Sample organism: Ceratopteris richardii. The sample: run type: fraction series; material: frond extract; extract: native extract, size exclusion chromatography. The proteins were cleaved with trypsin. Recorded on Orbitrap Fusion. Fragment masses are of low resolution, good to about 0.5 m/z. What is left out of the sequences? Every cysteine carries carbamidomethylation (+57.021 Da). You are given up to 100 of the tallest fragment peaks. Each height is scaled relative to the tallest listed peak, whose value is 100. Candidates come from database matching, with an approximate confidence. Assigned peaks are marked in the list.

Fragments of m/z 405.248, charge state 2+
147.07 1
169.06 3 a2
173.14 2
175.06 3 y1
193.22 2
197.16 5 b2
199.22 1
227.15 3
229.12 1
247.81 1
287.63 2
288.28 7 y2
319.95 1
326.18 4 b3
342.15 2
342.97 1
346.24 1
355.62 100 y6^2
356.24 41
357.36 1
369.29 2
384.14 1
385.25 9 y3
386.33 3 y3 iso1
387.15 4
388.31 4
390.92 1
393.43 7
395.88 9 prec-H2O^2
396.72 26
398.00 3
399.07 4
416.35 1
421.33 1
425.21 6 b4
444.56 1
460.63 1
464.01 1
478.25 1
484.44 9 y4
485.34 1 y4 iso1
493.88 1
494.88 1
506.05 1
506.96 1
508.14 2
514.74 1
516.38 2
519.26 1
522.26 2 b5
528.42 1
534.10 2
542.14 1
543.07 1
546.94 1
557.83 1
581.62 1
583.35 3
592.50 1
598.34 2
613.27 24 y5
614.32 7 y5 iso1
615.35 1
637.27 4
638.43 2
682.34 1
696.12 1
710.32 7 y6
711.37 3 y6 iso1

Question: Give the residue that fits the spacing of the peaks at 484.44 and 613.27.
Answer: That is a gap of 128.83, so it matches glutamate (E) (residue mass 129.04).

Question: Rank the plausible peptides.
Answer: VPEVPLR (prob. 0.99)

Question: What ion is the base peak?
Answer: The ion at m/z 355.62 is y6^2, corresponding to the last 6 residues (PEVPLR), charge 2+.

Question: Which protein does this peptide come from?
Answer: Aldehyde dehydrogenase domain-containing protein (KP509_30G019200, A0A8T2R251), residues 5 to 11.